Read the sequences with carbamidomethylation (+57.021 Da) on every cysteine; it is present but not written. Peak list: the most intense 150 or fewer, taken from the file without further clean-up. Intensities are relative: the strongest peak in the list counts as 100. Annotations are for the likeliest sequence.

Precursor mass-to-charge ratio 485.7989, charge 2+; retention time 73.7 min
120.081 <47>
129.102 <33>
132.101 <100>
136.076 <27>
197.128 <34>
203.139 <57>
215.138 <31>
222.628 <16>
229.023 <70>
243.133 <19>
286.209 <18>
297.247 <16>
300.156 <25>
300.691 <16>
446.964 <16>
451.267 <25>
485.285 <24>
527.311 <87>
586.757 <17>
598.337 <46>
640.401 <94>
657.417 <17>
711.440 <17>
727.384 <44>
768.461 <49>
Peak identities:
- y1, 132.10
- y2, 203.14
- b6, 640.40
- b7, 768.46
- internal LDA, 300.16
Plausible peptides: {"KVLDALQAI": "98%"}
Modifications: none
Calculated mass: 969.5859 Da
Source protein: Carbonic anhydrase 1 (CA1, P00915)
Neutral mass: 969.583 Da

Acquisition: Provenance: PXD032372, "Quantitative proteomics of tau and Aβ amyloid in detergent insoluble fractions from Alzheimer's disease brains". The sample was sourced from Homo sapiens. Sample conditions: material: frontal cortex; clinical group: Alzheimer's disease. Proteins were subjected to digestion with Lys-N. Spectra were recorded on Orbitrap Eclipse using HCD fragmentation.